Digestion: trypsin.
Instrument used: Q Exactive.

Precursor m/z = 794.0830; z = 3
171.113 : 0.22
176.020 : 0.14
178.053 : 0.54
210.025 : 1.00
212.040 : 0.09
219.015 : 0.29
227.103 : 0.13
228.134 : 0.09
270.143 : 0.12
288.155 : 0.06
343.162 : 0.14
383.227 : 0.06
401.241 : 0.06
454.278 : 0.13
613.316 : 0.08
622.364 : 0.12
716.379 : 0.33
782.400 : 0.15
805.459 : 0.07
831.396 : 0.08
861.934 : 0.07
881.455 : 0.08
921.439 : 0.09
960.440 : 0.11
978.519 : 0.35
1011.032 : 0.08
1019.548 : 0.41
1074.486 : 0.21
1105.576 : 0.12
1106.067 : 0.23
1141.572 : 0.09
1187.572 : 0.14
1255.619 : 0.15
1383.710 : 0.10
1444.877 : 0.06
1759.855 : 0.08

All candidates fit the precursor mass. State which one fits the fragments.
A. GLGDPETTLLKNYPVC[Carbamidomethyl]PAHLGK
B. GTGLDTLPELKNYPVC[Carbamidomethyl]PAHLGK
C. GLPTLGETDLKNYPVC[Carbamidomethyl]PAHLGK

Select A (GLGDPETTLLKNYPVC[Carbamidomethyl]PAHLGK). Matched ions (b and y): 14 for A, 8 for B and 10 for C.

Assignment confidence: 99%
Interpreted peaks: 171.113 = b2; 228.134 = b3; 343.162 = b4; 454.278 = y4; 622.364 = y6; 782.400 = y7; 805.459 = y14++; 881.455 = y8; 978.519 = y9; 1011.032 = y18-NH3++; 1019.548 = y18++; 1105.576 = y20++; 1141.572 = y10; 1255.619 = y11; 1383.710 = y12
Further peaks fit a co-eluting peptide: LSSLLNEDPAIMER (2+), giving 288.155 = b3; 401.241 = b4; 716.379 = y6; 960.440 = y8; 1074.486 = y9; 1187.572 = y10